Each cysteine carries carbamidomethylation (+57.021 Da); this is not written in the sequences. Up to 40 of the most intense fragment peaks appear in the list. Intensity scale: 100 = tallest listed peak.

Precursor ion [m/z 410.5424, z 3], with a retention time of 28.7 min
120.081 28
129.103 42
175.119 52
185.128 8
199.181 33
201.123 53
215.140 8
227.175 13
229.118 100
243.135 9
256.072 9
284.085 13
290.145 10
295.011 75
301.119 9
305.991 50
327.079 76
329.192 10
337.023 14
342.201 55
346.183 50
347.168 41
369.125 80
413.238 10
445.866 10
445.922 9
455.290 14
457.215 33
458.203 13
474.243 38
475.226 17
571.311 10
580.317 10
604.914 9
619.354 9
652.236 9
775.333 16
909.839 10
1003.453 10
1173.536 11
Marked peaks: 175.119 -> y1 +R | 290.145 -> y2 +N[Deamidated] | 347.168 -> y3 +G | 475.226 -> y4 +Q | 775.333 -> y7 +AND | 229.118 -> b2 +VE | 342.201 -> b3 +I | 455.290 -> b4 +I | 457.215 -> y4-18 | 458.203 -> y4-17 | 201.123 -> a2
Sequences that fit:
* VEIIANDQGN[Deamidated]R	weak, 50%
* VEILANDQGN[Deamidated]R	weak, 50%
Observed mass: 1228.605 Da

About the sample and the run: The analysed material came from Homo sapiens. Protein digestion was performed with trypsin. Fragmented using HCD.